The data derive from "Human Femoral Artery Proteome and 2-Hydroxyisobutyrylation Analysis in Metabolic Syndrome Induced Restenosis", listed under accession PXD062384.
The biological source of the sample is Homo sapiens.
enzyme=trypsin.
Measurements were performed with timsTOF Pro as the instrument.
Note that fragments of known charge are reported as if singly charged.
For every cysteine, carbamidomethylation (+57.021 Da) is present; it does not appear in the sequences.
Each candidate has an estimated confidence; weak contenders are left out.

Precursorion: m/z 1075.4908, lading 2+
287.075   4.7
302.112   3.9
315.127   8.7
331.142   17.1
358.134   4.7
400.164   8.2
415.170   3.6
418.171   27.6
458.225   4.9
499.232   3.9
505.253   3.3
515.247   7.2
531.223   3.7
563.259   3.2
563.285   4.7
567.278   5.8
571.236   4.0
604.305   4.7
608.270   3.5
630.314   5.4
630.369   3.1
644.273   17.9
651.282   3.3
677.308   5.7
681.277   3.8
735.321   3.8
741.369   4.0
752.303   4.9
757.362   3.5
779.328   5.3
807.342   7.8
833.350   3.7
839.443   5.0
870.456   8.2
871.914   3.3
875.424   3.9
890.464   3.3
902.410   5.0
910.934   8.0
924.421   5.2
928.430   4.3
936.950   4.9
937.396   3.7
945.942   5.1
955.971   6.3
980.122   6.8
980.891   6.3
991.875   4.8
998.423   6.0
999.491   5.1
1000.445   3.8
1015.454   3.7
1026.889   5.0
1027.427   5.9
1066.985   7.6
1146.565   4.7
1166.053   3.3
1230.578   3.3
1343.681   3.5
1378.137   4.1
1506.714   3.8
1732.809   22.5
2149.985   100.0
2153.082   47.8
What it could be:
* MQASPEYQDYVYLEGTQK: 90%
PTMs: none
Theoretical neutral mass: 2148.9674 Da
Precursor error: -0.2 ppm
Bonds covered: 5 of 17
Protein match: Rho GTPase-activating protein 35 (ARHGAP35, Q9NRY4)
Precursor neutral mass: 2148.967 Da
Residues the ladder does not order: M1-Q2, P5-E6, Q8-K18
Peaks accounted for:
287.075   4.7 unassigned
302.112   3.9 unassigned
315.127   8.7 unassigned
331.142   17.1 b3
358.134   4.7 unassigned
400.164   8.2 b4-H2O
415.170   3.6 unassigned
418.171   27.6 b4
458.225   4.9 unassigned
499.232   3.9 unassigned
505.253   3.3 unassigned
515.247   7.2 unassigned
531.223   3.7 unassigned
563.259   3.2 unassigned
563.285   4.7 unassigned
567.278   5.8 unassigned
571.236   4.0 unassigned
604.305   4.7 unassigned
608.270   3.5 unassigned
630.314   5.4 unassigned
630.369   3.1 unassigned
644.273   17.9 b6
651.282   3.3 unassigned
677.308   5.7 unassigned
681.277   3.8 unassigned
735.321   3.8 unassigned
741.369   4.0 unassigned
752.303   4.9 unassigned
757.362   3.5 unassigned
779.328   5.3 unassigned
807.342   7.8 b7
833.350   3.7 unassigned
839.443   5.0 unassigned
870.456   8.2 unassigned
871.914   3.3 unassigned
875.424   3.9 unassigned
890.464   3.3 unassigned
902.410   5.0 unassigned
910.934   8.0 unassigned
924.421   5.2 unassigned
928.430   4.3 unassigned
936.950   4.9 unassigned
937.396   3.7 unassigned
945.942   5.1 y16^2
955.971   6.3 unassigned
980.122   6.8 unassigned
980.891   6.3 unassigned
991.875   4.8 unassigned
998.423   6.0 unassigned
999.491   5.1 unassigned
1000.445   3.8 unassigned
1015.454   3.7 unassigned
1026.889   5.0 unassigned
1027.427   5.9 unassigned
1066.985   7.6 precursor-NH3^2
1146.565   4.7 unassigned
1166.053   3.3 unassigned
1230.578   3.3 unassigned
1343.681   3.5 unassigned
1378.137   4.1 unassigned
1506.714   3.8 y12
1732.809   22.5 y14
2149.985   100.0 precursor
2153.082   47.8 unassigned